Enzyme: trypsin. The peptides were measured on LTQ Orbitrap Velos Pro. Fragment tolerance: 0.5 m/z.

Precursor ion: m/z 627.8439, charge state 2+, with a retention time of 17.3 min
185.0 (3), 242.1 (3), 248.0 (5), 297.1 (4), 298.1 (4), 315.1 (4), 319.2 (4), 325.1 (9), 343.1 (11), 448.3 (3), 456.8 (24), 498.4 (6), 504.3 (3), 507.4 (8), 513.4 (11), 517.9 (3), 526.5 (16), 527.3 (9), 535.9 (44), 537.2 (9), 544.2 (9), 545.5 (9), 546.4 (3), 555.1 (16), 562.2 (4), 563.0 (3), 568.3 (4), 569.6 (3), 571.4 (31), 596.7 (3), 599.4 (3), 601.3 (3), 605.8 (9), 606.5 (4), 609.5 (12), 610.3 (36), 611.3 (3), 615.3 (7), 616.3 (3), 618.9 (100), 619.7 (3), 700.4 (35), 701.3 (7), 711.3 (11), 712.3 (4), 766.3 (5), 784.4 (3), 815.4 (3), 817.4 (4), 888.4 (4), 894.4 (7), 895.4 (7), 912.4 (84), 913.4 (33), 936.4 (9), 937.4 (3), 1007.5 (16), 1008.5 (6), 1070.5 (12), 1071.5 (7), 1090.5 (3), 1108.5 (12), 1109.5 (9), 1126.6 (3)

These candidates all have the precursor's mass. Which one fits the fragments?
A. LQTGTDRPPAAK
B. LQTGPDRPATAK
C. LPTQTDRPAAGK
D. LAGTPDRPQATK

Option: D; peptide: LAGTPDRPQATK.

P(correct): 99%
Peaks accounted for: 185.0 -> b(2) | 242.1 -> b(3) | 248.0 -> y(2) | 315.1 -> a(4) | 319.2 -> y(3) | 325.1 -> b(4)-H2O | 343.1 -> b(4) | 456.8 -> y(8)^2+ | 535.9 -> y(10)^2+ | 544.2 -> y(5) | 555.1 -> b(11)^2+ or b(6) | 571.4 -> y(11)^2+ | 618.9 -> parent-H2O^2+ | 700.4 -> y(6) | 701.3 -> y(6) iso1 | 711.3 -> b(7) | 712.3 -> b(7) iso1 | 815.4 -> y(7) | 894.4 -> y(8)-H2O | 912.4 -> y(8) | 913.4 -> y(8) iso1 | 936.4 -> b(9) | 937.4 -> b(9) iso1 | 1007.5 -> b(10) | 1008.5 -> b(10) iso1 | 1070.5 -> y(10) | 1071.5 -> y(10) iso1 | 1090.5 -> b(11)-H2O | 1108.5 -> b(11) | 1109.5 -> b(11) iso1